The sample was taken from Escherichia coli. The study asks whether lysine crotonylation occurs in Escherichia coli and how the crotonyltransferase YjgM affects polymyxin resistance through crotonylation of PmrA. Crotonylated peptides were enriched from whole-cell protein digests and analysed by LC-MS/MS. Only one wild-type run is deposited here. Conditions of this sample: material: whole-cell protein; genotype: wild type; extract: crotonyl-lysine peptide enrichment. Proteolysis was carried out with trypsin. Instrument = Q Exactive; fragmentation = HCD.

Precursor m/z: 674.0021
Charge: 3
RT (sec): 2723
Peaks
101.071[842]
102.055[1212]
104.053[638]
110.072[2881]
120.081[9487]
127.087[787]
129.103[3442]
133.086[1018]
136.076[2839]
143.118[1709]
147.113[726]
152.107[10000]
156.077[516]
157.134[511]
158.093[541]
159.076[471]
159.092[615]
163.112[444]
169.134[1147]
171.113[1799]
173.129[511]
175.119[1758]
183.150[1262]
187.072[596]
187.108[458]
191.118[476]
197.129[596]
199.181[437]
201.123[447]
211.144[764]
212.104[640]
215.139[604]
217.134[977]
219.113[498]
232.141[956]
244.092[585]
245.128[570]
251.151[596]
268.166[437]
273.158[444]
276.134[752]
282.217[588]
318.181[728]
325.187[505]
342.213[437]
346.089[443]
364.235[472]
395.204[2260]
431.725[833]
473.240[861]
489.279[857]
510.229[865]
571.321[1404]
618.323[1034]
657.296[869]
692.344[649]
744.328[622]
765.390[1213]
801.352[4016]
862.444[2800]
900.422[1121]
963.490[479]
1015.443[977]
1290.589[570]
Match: PLFDMAK[Crotonyl]GETPFEINSR [probable, 90%]
PTMs: crotonylation on K7; Intensity explained: 30%; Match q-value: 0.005; Protein match: Protein YdgA (ydgA, P77804); Taxon: Escherichia coli; Measured neutral mass: 2018.984 Da; Stretches of unproven order: P1-L2, F3-D4, M5-E9, I14-S16
Marked peaks: 175.12 -> y1; 489.28 -> y4; 618.32 -> y5; 765.39 -> y6; 862.44 -> y7; 431.73 -> y7++; 963.49 -> y8; 211.14 -> b2; 473.24 -> b4; 158.09 -> y1-NH3; 183.15 -> a2; 325.19 -> internal-AK[Crotonyl]G; 102.06 -> imm(E); 104.05 -> imm(M); 120.08 -> imm(F)